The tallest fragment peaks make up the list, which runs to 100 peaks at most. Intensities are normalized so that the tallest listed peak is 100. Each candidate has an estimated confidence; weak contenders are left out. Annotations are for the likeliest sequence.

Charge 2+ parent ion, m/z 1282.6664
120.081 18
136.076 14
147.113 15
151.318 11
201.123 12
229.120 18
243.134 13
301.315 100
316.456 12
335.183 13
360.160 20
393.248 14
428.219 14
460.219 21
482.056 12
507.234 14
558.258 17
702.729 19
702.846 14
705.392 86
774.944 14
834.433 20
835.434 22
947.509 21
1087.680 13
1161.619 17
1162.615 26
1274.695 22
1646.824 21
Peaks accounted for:
  147.113 y1
  393.248 y3
  705.392 y6
  834.433 y7
  947.509 y8
  1161.619 y10
  1274.695 y11
  229.120 b2
  360.160 b3
  507.234 b4
  201.123 a2
  243.134 internal-EL
  460.219 internal-PSQF
  120.081 imm(F)
Peptide candidates:
- EVMFLGELEEILDVIEPSQFVK (confidence 90%)
Mods: none; Chemical formula: C118H186N24O37S; Mass error: +2.0 ppm; Cleavages seen: 10 of 21; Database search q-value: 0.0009; Stretches of unproven order: E1-V2, L5-I11, D13-V14, P17-Q19, F20-V21

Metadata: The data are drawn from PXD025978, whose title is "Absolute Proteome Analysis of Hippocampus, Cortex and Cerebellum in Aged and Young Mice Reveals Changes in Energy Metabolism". Organism: Mus musculus. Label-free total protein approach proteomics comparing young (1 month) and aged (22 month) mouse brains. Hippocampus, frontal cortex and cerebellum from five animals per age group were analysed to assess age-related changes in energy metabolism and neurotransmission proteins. The sample: strain: C57BL/10J; extract: SDS lysate, MED FASP LysC and trypsin digest. Proteins were digested with trypsin. Instrument used: Q Exactive HF. Fragmentation used: HCD.